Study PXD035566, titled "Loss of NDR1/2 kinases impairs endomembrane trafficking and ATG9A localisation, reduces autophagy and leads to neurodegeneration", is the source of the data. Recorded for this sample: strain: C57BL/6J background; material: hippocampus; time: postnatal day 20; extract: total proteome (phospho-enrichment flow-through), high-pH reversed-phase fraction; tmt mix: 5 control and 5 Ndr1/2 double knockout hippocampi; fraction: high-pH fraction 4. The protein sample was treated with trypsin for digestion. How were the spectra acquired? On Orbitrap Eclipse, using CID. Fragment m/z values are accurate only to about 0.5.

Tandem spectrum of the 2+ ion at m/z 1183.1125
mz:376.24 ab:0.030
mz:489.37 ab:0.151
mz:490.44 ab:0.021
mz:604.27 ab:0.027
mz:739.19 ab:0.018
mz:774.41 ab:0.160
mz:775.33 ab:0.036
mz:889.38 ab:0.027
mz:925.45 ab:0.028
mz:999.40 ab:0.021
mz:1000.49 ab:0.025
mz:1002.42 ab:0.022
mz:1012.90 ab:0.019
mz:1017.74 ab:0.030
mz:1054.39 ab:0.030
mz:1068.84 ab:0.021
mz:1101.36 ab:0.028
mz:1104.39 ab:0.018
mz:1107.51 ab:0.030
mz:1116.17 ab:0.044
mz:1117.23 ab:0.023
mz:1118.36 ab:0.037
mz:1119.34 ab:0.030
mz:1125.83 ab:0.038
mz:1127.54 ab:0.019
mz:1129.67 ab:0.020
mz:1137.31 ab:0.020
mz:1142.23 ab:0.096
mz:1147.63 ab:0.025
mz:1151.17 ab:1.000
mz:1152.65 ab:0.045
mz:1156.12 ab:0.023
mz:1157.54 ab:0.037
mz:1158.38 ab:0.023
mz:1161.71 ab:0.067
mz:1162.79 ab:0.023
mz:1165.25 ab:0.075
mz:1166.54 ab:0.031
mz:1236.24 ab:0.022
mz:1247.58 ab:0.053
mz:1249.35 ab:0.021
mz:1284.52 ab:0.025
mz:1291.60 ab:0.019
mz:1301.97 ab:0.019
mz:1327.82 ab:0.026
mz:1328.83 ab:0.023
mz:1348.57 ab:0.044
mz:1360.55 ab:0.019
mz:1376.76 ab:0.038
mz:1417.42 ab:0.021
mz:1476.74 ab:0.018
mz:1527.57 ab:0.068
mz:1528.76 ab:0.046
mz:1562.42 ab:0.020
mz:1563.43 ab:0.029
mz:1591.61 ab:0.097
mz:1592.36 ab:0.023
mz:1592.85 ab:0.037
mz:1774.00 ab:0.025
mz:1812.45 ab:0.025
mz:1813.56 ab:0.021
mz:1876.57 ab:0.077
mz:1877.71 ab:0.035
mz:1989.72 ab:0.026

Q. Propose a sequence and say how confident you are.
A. [TMT6plex]-EM[Oxidation]SPLWEMVQDGIDLK[TMT6plex] (confidence 99%)

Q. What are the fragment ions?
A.
- 376.24: y1
- 489.37: y2
- 490.44: y2 iso1
- 604.27: y3
- 774.41: y5
- 889.38: y6
- 999.40: y7-H2O
- 1000.49: y7-NH3
- 1118.36: b7
- 1119.34: b7 iso1
- 1247.58: y9
- 1249.35: b8
- 1348.57: b9
- 1376.76: y10
- 1476.74: b10
- 1591.61: b11
- 1989.72: b15

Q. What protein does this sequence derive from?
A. Cysteine desulfurase (Nfs1, Q9Z1J3), residues 437 to 452.

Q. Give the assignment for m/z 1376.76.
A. Assignment for m/z 1376.76: y10, i.e. the last 10 residues (EMVQDGIDLK), charge 1+.

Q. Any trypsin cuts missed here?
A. None were missed.

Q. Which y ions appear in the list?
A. y1, y2, y3, y5, y6, y9 and y10.